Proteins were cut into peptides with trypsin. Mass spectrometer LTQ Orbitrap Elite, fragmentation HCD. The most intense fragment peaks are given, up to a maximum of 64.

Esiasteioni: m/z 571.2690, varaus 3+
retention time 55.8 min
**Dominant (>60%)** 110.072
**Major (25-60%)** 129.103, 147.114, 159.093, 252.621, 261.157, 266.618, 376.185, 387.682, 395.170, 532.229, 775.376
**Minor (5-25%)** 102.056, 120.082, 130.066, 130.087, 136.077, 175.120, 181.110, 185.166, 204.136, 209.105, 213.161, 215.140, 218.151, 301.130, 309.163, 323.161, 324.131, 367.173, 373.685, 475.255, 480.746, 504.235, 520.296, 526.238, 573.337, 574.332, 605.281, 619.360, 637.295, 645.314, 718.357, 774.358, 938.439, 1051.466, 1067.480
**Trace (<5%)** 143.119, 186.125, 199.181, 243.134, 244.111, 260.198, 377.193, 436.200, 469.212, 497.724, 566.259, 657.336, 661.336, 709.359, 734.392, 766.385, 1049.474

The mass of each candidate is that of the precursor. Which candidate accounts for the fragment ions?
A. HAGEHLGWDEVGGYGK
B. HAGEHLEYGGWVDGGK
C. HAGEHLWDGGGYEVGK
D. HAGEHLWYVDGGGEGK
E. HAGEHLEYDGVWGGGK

Final answer: B, HAGEHLEYGGWVDGGK.

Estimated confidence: 0.99
What each peak is:
ion	m/z
imm(H)	110.072
b5^2	266.618
b5	532.229
y3	261.157
y1-H2O	129.103
b7^2	387.682
imm(W)	159.093
b4	395.170
y4	376.185
y1	147.114
y8	775.376
imm(Y)	136.077
y9	938.439
b2	209.105
b6^2	323.161
y1-NH3	130.087
a5	504.235
y5	475.255
y2	204.136
a2	181.110
y7	718.357
y10	1067.480
b7	774.358
b10	1051.466
int LE-CO	215.140
int GEH	324.131
imm(E)	102.056
a4	367.173
b6	645.314
int GGW	301.130
b10^2	526.238
int LE	243.134
b8^2	469.212
y2-H2O	186.125
int GW	244.111
b9^2	497.724
y6	661.336
y10-H2O	1049.474